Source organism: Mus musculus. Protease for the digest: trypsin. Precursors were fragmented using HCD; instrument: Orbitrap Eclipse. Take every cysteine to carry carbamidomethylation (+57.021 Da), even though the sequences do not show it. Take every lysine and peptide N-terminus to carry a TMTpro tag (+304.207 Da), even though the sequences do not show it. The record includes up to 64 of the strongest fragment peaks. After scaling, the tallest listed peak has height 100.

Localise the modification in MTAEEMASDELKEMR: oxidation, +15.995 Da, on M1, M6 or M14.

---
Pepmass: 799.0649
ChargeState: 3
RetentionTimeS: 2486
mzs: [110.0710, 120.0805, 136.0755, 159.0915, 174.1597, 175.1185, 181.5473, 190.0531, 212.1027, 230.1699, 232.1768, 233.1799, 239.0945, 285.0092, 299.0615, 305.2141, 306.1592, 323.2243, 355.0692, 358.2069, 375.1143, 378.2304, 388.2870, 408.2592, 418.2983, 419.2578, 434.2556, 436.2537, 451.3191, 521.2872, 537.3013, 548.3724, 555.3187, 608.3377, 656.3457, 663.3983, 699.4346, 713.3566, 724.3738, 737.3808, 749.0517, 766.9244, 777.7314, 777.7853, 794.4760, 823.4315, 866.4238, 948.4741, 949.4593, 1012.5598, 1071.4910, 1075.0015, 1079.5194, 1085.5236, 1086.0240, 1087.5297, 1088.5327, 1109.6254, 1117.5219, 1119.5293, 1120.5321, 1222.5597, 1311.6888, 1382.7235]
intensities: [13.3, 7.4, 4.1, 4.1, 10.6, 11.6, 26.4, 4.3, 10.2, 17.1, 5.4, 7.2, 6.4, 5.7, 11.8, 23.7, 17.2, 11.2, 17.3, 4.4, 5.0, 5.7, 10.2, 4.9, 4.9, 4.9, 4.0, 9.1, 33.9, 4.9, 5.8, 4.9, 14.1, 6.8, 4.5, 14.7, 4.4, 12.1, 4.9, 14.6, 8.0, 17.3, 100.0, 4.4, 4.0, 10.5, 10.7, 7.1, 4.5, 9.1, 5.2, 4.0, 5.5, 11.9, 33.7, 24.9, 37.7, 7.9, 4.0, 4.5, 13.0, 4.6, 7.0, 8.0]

MTAEEM[Oxidation]ASDELKEMR, with M6 as the site. Supporting ion data: b1 at 436.2537, b4 at 737.3808 and b5 at 866.4238. Fit: M6, not M1. Putting the modification on M6 matches y2 at 306.1592, y6++ at 555.3187 and y9 at 1382.7235; putting it on M14 does not.

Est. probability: 99%
Peak annotations:
mz,ion
175.1185,y1
305.2141,whole tag
306.1592,y2
408.2592,a1
434.2556,y4++
436.2537,b1
537.3013,b2
555.3187,y6++
608.3377,b3
656.3457,y8++
737.3808,b4
777.7314,p-CH4SO+++
866.4238,b5
949.4593,b6-CH4SO
1109.6254,y6
1222.5597,b9-CH4SO
1311.6888,y8
1382.7235,y9